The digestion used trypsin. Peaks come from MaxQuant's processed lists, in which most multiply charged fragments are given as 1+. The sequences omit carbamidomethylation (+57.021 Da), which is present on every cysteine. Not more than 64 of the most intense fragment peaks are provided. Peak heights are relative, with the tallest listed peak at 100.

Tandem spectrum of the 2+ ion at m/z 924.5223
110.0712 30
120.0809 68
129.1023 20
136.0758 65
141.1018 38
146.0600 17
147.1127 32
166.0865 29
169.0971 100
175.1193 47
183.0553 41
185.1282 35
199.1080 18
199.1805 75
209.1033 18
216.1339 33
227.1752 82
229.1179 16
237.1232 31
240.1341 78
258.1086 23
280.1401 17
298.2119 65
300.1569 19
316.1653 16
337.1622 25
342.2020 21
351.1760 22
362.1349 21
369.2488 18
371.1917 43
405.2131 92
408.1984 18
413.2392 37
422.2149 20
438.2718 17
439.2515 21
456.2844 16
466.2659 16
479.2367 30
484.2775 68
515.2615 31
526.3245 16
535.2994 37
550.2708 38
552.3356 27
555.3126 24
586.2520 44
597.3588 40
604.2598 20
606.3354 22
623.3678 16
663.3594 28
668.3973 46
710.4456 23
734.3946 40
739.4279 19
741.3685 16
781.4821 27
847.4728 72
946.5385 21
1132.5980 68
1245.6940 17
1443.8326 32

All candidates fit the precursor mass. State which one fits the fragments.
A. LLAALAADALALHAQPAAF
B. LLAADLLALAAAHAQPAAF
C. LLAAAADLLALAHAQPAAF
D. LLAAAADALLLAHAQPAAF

B = LLAADLLALAAAHAQPAAF.

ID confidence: 0.99
Annotated peaks:
| m/z | ion |
|---|---|
| 110.0712 | imm H |
| 120.0809 | imm F |
| 166.0865 | y1 |
| 199.1805 | a2 |
| 227.1752 | b2 |
| 237.1232 | y2 |
| 240.1341 | internal PAA |
| 258.1086 | internal AAD |
| 280.1401 | internal AAH |
| 298.2119 | b3 |
| 300.1569 | internal ADL |
| 337.1622 | internal HAQ |
| 342.2020 | internal DLL |
| 351.1760 | internal AAAH |
| 369.2488 | b4 |
| 371.1917 | internal LAAD |
| 405.2131 | y4 |
| 408.1984 | internal AHAQ |
| 413.2392 | internal ADLL |
| 456.2844 | a5 |
| 466.2659 | b5-H2O |
| 484.2775 | b5 |
| 597.3588 | b6 |
| 710.4456 | b7 |
| 741.3685 | y7 |
| 781.4821 | b8 |
| 1443.8326 | b15 |